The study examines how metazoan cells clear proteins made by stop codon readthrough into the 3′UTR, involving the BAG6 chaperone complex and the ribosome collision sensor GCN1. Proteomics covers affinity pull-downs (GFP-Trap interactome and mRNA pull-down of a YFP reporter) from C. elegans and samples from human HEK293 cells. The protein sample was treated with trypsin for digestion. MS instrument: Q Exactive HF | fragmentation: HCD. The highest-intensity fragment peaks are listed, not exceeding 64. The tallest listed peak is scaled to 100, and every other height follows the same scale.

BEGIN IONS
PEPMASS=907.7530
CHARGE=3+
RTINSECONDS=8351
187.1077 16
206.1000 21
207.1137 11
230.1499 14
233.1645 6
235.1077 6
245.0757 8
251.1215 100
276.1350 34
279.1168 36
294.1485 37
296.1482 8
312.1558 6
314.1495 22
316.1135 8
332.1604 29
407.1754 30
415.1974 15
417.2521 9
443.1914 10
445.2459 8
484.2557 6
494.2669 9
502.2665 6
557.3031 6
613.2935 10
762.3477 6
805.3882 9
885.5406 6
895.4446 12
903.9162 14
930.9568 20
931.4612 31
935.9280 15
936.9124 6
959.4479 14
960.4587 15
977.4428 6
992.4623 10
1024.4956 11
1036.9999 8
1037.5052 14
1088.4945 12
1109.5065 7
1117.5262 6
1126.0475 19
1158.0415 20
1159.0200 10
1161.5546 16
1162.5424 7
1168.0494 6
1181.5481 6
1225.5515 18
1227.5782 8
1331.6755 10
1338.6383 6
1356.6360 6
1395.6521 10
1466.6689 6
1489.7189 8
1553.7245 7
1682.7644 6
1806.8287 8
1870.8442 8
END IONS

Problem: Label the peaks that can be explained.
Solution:
ion	m/z
y2 +M[Oxidation]K	294.15
y4 +SI	494.27
y8	959.45
y9 +E	1088.49
y10 +H	1225.55
y11 +I	1338.64
y12 +G	1395.65
y14 +SA	1553.72
y15 +E	1682.76
y17 +GM	1870.84
y17 2+	935.93
y18 2+ +L	992.46
y20 2+ +SF	1109.51
y21 2+ +P	1158.04
b2 +MF	279.12
b3 +Q	407.18
y2-CH4SO	230.15
y5-NH3 2+	296.15
y9-CH4SO	1024.50
y10-CH4SO	1161.55
y17-CH4SO	1806.83
y17-CH4SO 2+	903.92
y18-CH4SO 2+	960.46
y21-CH4SO 2+	1126.05
a2	251.12
int SF-CO	207.11
int SF	235.11
int FQ	276.14
int PSF-H2O	314.15
int PSF	332.16
int PSFL	445.25
int PSFLG	502.27

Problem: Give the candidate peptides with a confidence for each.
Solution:
* MFQPSFLGMESAGIHETSYNSIM[Oxidation]K, high, 99%